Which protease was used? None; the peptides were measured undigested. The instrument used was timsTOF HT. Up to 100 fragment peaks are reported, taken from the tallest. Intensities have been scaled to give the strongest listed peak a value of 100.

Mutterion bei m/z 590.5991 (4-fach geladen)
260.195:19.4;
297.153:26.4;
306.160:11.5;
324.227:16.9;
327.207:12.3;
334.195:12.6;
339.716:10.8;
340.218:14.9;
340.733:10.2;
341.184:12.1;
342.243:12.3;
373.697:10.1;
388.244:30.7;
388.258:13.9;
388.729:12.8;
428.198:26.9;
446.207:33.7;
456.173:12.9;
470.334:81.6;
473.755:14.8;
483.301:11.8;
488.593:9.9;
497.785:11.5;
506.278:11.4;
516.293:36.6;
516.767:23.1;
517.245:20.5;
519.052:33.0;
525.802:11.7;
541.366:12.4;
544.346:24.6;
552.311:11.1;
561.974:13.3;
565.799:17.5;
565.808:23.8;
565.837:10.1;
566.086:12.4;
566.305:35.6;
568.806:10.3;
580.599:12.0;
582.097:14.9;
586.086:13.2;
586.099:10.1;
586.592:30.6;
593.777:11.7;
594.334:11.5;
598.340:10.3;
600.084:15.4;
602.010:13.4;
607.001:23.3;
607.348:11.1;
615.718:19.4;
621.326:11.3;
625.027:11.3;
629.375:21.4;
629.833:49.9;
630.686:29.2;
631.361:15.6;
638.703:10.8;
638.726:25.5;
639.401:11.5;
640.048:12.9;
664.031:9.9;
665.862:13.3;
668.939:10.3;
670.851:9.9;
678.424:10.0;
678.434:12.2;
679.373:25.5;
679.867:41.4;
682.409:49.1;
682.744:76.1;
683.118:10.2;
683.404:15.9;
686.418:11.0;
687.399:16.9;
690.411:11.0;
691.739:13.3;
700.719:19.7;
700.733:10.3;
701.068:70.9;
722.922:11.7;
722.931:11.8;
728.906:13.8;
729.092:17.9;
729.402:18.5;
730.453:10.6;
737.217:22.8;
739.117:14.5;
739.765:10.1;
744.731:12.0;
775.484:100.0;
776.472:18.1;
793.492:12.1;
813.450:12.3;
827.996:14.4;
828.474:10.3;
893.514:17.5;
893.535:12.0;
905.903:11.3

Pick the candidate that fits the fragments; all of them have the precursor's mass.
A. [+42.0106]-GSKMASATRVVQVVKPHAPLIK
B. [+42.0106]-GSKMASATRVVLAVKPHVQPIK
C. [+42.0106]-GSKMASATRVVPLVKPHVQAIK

A: [+42.0106]-GSKMASATRVVQVVKPHAPLIK. Ion types: b and y; matched: 18 for A, 7 for B and 7 for C.

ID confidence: very strong
Annotation: 260.195 y2 | 297.153 b3-H2O | 324.227 internal PLI | 339.716 y6 2+ | 388.244 y7 2+ | 428.198 b4-H2O | 446.207 b4 | 470.334 y4 | 483.301 internal RVVQ | 516.293 internal PHAPL | 517.245 b5 | 541.366 y5 | 565.799 b11 2+ | 565.837 y21 4+ | 566.086 y21 4+ 13C | 586.099 precursor-H2O 4+ | 607.001 b17 3+ | 621.326 b12-NH3 2+ | 629.375 internal PHAPLI | 629.833 b12 2+ | 630.686 b18 3+ | 638.726 y18 3+ | 670.851 b13-NH3 2+ | 678.434 y6 | 679.373 b13 2+ | 682.409 y19 3+ | 682.744 y19 3+ 13C | 700.733 b20 3+ | 728.906 b14 2+ | 729.402 b14 2+ 13C | 775.484 y7